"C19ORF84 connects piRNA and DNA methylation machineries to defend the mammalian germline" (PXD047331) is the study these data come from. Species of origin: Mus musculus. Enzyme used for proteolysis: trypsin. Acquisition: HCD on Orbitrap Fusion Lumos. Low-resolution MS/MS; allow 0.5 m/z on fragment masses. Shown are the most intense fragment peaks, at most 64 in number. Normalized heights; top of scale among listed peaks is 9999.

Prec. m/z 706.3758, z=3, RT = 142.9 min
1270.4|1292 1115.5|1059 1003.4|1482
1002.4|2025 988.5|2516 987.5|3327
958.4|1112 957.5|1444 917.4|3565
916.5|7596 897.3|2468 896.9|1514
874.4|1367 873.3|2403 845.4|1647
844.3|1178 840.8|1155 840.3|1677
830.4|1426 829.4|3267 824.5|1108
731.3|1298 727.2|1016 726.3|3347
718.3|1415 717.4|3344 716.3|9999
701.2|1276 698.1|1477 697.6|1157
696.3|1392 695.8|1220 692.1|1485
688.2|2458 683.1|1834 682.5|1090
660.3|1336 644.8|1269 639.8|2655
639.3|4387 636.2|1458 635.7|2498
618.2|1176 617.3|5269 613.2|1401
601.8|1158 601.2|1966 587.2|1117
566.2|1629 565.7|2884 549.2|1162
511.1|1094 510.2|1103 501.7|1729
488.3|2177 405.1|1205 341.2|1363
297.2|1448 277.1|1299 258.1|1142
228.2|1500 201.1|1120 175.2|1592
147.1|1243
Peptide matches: {"PHQYSIFEQASIVESLLR": "firm, 99%"}
Modifications: none; Elemental formula: C96H149N25O29; Calculated mass: 2116.0953 Da; Precursor mass error: +4.8 ppm; Bonds covered: 12 of 17; Protein's organism: Mus musculus; Precursor neutral mass: 2116.106 Da; Residues the ladder does not order: P1-S5
Peak identities:
y1 175.2
y3++ 201.1
y4 488.3
b8++ 501.7
b9++ 565.7
b10++ 601.2
b5 613.2
y5 617.3
y5 isotope 618.2
b11++ 644.8
y12++ 696.3
y6 716.3
y6 isotope 717.4
b6 726.3
b6 isotope 727.2
y7 829.4
y7 isotope 830.4
a7 845.4
b7 873.3
b7 isotope 874.4
y8 916.5
y8 isotope 917.4
y9 987.5
y9 isotope 988.5
b8 1002.4
b8 isotope 1003.4
y10 1115.5